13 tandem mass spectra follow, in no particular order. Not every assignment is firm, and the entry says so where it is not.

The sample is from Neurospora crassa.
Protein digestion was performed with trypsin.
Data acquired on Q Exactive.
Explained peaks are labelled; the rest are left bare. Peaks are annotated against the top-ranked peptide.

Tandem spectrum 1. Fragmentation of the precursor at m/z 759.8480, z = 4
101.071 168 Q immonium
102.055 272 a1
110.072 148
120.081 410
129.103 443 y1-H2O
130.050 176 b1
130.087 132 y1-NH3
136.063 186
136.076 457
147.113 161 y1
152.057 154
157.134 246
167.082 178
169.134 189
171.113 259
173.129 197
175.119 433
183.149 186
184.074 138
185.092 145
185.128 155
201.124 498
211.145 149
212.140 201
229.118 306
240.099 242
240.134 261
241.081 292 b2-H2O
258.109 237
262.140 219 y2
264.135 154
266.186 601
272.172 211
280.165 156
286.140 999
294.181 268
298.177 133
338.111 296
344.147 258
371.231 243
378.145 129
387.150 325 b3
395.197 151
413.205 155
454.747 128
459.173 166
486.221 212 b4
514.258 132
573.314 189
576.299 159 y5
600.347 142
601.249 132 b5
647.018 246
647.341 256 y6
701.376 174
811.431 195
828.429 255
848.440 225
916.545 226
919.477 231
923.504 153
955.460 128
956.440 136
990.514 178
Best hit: [Acetyl]-SEQVDLTTIPIS[Phospho]PEGGNTNGDAAAAKDDK (65%); else [Acetyl]-SEQVDLTT[Phospho]IPISPEGGNTNGDAAAAKDDK (10%); else [Acetyl]-SEQVDLT[Phospho]TIPISPEGGNTNGDAAAAKDDK (5%); else [Acetyl]-SEQVDLTTIPISPEGGNT[Phospho]NGDAAAAKDDK (5%)
The doubt is over which residue is modified.
Organism: Neurospora crassa

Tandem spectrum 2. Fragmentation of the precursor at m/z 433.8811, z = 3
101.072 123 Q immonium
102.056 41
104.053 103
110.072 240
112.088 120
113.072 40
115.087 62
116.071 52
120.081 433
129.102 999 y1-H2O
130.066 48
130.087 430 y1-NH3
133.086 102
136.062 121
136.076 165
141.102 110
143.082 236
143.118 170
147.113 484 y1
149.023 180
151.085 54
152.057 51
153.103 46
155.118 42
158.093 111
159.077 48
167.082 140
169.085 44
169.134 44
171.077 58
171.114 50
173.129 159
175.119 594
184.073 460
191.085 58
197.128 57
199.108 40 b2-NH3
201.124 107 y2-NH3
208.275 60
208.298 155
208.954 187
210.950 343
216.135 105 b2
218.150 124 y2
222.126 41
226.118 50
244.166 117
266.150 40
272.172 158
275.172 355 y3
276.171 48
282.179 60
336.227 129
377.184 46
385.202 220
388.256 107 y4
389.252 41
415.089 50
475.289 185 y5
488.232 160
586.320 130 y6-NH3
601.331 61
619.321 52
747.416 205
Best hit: KSKS[Phospho]DAQSIGAK (95%)
Organism: Neurospora crassa; Residues the ladder does not order: K1-S2, K3-Q7

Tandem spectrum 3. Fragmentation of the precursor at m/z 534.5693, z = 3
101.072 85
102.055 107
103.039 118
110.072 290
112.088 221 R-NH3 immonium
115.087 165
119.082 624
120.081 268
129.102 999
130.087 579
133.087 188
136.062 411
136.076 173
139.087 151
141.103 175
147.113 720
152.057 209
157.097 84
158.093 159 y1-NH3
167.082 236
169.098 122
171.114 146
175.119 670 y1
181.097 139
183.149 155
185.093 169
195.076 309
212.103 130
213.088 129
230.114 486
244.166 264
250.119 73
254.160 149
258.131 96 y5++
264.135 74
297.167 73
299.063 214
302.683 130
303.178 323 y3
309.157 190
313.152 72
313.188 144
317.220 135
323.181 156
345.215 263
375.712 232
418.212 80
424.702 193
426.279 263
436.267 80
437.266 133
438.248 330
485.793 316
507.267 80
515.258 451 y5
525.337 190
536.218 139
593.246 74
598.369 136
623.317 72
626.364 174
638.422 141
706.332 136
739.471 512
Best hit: KSVDS[Phospho]LS[Phospho]PIPDAGR (55%); else KS[Phospho]VDSLS[Phospho]PIPDAGR (30%); else other (15%)
The doubt is over which residue is modified.
Organism: Neurospora crassa

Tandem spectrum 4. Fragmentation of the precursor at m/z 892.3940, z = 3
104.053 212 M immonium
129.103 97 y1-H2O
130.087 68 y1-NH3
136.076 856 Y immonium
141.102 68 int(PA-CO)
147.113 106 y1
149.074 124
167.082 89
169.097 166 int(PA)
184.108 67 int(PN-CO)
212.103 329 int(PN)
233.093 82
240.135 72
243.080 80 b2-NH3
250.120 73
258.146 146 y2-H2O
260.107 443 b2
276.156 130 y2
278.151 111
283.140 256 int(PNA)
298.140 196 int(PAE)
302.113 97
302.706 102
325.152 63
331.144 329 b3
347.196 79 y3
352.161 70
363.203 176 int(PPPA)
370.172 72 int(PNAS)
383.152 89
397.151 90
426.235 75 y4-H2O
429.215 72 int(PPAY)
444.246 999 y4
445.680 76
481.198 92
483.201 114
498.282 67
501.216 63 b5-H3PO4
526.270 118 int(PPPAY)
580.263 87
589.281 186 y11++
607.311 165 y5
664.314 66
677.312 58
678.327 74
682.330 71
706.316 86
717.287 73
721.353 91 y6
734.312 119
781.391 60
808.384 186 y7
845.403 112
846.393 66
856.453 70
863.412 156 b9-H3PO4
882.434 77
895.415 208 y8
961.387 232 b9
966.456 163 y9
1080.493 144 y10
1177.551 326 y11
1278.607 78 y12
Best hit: MQAST[Phospho]PPPAYSSVTPNASSNYPAEK (75%); else MQAS[Phospho]TPPPAYSSVTPNASSNYPAEK (25%)
The doubt is over which residue is modified.
Organism: Neurospora crassa

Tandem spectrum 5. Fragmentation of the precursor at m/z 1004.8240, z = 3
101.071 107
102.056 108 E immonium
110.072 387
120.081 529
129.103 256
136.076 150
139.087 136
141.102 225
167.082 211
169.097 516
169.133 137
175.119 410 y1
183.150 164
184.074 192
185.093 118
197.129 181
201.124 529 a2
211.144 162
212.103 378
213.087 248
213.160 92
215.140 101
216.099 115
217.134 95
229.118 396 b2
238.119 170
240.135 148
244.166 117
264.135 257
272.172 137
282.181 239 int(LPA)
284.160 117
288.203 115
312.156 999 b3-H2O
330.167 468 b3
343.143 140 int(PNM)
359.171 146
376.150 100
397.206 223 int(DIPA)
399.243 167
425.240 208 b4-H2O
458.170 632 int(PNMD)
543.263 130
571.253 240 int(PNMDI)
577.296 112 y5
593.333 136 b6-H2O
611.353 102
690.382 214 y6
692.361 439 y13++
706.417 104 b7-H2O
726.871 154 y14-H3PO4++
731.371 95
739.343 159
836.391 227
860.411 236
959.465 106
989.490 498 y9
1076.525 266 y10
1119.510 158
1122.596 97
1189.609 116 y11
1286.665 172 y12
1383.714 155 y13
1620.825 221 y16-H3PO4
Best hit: DLTLPALPNMDIPAS[Phospho]PPLSPSDISSVER (90%)
Organism: Neurospora crassa; Residues the ladder does not order: D1-L2, L4-S15, P20-D22, S24-E27

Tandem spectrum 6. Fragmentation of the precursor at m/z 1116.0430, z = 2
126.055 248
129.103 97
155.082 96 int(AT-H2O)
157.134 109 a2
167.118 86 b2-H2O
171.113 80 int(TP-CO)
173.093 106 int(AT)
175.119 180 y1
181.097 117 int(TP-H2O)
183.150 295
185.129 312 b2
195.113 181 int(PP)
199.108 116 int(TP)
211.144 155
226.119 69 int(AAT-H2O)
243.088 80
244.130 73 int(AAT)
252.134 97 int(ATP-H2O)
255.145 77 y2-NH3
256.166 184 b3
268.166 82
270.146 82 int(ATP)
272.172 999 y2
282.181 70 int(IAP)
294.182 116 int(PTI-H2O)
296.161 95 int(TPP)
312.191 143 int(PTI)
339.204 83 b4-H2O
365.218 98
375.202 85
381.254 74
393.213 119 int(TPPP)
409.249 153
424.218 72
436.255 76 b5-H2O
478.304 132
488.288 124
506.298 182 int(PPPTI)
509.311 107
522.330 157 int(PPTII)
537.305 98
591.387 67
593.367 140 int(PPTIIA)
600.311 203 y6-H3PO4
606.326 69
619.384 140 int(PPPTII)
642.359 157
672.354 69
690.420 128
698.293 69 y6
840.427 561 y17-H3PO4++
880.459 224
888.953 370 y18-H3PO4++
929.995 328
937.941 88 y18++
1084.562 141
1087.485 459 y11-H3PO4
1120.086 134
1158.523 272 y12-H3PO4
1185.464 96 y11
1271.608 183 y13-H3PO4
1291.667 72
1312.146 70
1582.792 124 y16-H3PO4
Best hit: IAATPPPTIIAPSGMDSTAS[Phospho]PR (90%); else IAATPPPTIIAPSGMDS[Phospho]TASPR (5%)
The doubt is over which residue is modified.
Organism: Neurospora crassa; Residues the ladder does not order: I1-A2, P5-A11, P12-D16, S17-S20

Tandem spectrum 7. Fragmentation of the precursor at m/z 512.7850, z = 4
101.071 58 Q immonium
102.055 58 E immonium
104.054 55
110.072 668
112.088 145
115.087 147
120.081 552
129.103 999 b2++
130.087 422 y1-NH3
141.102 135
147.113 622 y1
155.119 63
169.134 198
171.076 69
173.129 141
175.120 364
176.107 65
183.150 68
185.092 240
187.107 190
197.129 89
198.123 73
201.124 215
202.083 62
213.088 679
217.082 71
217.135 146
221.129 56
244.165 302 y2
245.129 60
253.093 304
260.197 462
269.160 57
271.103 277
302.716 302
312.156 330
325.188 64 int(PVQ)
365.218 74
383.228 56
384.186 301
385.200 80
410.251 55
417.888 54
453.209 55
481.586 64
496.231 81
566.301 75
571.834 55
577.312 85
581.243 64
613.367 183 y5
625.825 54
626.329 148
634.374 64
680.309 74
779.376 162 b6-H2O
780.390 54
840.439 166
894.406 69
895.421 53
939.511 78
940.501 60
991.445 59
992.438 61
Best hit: KKSY[Phospho]PLISEIPVQQLPK (75%); else KKSYPLIS[Phospho]EIPVQQLPK (10%); else KKS[Phospho]YPLISEIPVQQLPK (5%)
The doubt is over which residue is modified.
Organism: Neurospora crassa

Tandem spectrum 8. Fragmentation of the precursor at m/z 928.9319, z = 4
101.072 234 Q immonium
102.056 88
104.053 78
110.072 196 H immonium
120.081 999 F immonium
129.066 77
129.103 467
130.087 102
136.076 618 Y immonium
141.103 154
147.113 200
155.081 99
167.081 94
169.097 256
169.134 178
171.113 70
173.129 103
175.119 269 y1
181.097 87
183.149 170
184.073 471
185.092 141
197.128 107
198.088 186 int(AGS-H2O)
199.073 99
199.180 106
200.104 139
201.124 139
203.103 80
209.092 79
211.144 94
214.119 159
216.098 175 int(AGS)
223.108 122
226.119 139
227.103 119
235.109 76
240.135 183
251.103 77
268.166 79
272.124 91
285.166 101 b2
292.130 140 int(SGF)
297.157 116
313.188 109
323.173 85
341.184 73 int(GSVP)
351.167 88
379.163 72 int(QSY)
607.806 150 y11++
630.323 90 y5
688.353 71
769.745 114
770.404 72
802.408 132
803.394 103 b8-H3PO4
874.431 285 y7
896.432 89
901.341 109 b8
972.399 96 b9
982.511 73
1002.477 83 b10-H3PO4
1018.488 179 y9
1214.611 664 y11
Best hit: RQS[Phospho]TGSGFAQSYQSAAFGSSVAGSVPVGSPFGNHFR (40%); else RQSTGS[Phospho]GFAQSYQSAAFGSSVAGSVPVGSPFGNHFR (30%); else RQST[Phospho]GSGFAQSYQSAAFGSSVAGSVPVGSPFGNHFR (20%)
The doubt is over which residue is modified.
Organism: Neurospora crassa

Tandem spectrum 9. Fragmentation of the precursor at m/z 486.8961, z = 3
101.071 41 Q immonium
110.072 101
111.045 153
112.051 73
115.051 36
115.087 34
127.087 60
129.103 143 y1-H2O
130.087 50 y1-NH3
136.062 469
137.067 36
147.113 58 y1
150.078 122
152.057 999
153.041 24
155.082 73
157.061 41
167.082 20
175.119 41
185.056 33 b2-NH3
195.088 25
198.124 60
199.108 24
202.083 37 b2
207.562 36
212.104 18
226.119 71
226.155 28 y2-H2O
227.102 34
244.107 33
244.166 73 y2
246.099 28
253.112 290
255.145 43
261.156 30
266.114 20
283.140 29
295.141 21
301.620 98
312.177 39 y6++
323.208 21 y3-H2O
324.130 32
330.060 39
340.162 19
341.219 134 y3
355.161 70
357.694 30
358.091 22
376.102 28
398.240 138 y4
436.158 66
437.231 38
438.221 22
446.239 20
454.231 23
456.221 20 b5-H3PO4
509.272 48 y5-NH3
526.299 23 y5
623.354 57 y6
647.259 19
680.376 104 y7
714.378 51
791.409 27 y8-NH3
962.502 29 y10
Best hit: SNS[Phospho]KGPQGPQGPPK (98%)
Organism: Neurospora crassa; Residues the ladder does not order: S1-N2, S3-K4, G5-Q7

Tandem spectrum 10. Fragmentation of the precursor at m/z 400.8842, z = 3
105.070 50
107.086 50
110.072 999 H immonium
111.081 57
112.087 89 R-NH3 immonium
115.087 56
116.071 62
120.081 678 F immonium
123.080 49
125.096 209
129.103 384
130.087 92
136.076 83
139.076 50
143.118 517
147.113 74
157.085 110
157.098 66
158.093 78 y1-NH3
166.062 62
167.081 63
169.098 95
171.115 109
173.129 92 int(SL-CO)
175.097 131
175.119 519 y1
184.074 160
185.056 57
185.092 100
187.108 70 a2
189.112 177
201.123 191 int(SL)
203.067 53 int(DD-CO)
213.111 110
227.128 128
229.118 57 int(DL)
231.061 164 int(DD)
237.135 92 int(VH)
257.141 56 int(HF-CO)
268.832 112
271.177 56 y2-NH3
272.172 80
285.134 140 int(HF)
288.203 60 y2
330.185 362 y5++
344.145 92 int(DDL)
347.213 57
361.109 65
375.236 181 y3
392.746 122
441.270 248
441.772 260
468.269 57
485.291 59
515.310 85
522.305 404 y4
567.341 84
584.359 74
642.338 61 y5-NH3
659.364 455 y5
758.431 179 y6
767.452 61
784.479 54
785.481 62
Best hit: VDDLVHFSLR (99%)
Organism: Neurospora crassa; Residues the ladder does not order: V1-L4

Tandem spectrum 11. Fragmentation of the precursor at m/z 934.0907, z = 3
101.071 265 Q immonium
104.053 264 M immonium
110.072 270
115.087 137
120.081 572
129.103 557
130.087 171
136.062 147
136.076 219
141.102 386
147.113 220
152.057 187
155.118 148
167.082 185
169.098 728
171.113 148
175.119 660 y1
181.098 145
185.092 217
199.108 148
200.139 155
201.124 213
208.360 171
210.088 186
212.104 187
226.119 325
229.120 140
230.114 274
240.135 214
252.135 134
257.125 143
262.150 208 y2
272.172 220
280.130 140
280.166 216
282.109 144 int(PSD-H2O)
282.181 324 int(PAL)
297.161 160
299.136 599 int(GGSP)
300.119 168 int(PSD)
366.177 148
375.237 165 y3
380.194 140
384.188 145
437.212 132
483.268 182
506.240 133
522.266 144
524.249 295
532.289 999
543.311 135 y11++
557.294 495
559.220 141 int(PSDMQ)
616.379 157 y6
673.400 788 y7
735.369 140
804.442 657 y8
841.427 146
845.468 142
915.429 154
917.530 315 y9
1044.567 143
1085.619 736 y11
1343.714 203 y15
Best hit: ASSLGGS[Phospho]PSDMQQMGGGSPALMGGALLSR (40%); else ASS[Phospho]LGGSPSDMQQMGGGSPALMGGALLSR (20%); else AS[Phospho]SLGGSPSDMQQMGGGSPALMGGALLSR (20%); else ASSLGGSPS[Phospho]DMQQMGGGSPALMGGALLSR (5%)
The doubt is over which residue is modified.
Organism: Neurospora crassa

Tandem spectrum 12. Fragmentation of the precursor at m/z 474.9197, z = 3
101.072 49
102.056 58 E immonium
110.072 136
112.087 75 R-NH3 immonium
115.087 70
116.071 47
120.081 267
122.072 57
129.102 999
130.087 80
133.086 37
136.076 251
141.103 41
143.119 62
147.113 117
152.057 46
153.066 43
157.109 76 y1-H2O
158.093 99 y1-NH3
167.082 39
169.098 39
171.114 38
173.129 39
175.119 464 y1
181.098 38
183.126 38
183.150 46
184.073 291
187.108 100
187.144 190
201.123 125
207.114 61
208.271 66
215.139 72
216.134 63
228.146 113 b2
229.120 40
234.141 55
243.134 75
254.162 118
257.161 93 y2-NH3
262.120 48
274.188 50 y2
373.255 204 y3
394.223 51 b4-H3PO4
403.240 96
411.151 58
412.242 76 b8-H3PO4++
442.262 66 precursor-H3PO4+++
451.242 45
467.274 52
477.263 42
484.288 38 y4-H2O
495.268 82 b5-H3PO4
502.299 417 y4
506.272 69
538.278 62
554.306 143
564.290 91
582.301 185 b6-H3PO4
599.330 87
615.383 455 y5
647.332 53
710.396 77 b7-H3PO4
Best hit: RAPS[Phospho]TSKLEVVR (40%); else RAPST[Phospho]SKLEVVR (30%); else RAPSTS[Phospho]KLEVVR (30%)
The doubt is over which residue is modified.
Organism: Neurospora crassa

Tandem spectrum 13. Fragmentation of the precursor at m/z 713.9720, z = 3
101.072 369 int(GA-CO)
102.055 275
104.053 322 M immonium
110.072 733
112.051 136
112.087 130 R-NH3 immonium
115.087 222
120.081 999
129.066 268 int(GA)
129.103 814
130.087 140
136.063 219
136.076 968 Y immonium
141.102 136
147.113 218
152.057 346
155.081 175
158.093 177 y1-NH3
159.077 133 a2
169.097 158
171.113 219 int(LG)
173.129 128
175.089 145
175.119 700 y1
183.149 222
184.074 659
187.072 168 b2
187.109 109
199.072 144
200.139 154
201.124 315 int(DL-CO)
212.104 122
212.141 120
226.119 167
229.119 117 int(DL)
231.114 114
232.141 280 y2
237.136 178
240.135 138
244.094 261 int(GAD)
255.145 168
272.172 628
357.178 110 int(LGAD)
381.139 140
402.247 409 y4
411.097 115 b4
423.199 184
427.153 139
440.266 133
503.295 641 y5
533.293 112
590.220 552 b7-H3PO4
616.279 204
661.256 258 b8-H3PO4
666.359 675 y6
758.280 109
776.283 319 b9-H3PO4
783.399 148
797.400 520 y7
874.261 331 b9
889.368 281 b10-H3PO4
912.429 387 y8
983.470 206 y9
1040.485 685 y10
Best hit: ADS[Phospho]GGGYADLLGADMYTGLGR (99%)
Organism: Neurospora crassa; Residues the ladder does not order: A1-D2, S3-G4, G5-D9, G18-L19